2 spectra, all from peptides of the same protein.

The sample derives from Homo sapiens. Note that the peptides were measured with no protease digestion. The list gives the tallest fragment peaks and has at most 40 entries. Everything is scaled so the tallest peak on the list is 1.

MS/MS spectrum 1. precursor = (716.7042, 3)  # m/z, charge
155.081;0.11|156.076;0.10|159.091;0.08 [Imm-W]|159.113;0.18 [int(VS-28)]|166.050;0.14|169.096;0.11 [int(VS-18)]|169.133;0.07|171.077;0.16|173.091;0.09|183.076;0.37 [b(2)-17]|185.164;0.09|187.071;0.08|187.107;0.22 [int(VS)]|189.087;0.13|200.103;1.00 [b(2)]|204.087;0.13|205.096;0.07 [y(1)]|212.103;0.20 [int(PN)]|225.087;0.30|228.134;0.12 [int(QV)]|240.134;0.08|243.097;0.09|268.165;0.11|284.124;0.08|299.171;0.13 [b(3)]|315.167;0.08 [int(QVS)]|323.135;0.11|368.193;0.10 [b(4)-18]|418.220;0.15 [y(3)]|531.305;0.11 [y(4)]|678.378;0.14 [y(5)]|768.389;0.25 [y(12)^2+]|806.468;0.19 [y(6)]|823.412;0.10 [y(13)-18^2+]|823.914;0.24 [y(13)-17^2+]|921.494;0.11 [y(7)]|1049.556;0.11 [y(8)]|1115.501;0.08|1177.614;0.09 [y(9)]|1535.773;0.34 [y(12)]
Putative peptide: AQVSVQPNFQQDKFLGRW
ID confidence: 0.99

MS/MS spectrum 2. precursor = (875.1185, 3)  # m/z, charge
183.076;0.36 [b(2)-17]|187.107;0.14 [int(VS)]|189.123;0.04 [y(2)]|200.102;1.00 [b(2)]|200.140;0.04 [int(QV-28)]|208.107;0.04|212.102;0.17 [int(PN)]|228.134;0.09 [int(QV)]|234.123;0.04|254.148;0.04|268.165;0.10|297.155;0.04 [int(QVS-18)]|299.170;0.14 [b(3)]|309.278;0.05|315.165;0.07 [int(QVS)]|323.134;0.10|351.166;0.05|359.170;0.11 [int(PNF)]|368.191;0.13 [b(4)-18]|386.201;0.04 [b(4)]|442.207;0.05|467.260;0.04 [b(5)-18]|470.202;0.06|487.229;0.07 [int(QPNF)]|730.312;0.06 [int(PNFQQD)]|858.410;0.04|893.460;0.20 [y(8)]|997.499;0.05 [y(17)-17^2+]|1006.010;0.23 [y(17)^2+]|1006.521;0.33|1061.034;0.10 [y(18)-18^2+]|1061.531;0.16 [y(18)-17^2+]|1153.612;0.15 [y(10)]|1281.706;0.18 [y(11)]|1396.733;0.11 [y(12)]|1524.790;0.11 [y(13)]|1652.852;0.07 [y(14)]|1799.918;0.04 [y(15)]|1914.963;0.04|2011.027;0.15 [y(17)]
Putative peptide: AQVSVQPNFQQDKFLGRWFSAGL
ID confidence: 0.99

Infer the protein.
Prostaglandin-H2 D-isomerase (PTGDS, P41222).

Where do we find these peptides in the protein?
AQVSVQPNFQQDKFLGRW (26-43), AQVSVQPNFQQDKFLGRWFSAGL (26-48).

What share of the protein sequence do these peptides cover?
The sequence coverage is 23 of 190 residues, equal to 12%.